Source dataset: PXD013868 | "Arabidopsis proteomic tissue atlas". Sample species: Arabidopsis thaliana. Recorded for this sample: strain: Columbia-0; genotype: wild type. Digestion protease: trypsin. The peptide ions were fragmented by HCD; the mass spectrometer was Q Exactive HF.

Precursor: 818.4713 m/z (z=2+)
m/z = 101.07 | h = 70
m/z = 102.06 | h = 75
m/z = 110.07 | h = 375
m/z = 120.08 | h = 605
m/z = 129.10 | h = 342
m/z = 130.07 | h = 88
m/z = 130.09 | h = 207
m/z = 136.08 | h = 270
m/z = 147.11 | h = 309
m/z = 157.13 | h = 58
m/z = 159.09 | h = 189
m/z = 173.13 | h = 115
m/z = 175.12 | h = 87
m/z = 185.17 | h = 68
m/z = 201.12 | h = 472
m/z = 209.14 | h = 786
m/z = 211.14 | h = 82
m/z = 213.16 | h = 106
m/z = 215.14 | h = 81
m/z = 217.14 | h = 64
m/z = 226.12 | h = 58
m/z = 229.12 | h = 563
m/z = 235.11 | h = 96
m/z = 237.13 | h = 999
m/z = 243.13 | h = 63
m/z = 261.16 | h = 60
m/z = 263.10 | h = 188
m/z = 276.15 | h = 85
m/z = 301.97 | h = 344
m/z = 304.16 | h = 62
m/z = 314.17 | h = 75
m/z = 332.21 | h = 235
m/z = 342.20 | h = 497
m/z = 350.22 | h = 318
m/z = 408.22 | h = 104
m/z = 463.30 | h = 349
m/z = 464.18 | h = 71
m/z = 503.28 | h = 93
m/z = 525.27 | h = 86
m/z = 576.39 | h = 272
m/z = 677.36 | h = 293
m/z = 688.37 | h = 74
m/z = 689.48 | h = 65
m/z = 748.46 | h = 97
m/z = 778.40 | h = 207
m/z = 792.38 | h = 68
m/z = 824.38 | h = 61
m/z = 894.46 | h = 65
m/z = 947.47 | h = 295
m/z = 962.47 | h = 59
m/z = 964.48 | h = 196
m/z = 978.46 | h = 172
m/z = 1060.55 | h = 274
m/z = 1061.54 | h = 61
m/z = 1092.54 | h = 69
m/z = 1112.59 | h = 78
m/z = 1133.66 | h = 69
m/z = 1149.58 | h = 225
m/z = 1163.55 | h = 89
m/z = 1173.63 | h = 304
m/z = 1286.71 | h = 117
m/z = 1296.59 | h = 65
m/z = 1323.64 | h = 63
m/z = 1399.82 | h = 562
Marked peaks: imm. E = 102.06, imm. H = 110.07, y1-H2O = 129.10, y1-NH3 = 130.09, y1 = 147.11, int. IS-CO = 173.13, int. VL-CO = 185.17, int. IS = 201.12, a2 = 209.14, int. VL = 213.16, int. LE-CO = 215.14, b2 = 237.13, int. LE = 243.13, y2 = 276.15, b3-H2O = 332.21, b3 = 350.22, b4 = 463.30, y4 = 503.28, b5 = 576.39, b6 = 689.48, y8 = 947.47, y9 = 1060.55, b10 = 1133.66, y10 = 1173.63, y11 = 1286.71, y12 = 1399.82
Suggested sequence: HVLLLISDLENIEK [99%]
PTMs: none | Bonds covered: 8 of 13 | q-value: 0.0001
Likely also present: DLLM(+15.99)GQWTPYLER [z=2] - y1 = 175.12, b2 = 229.12, y2 = 304.16, b3 = 342.20, y5 = 677.36, y7 = 964.48, y8 = 1092.54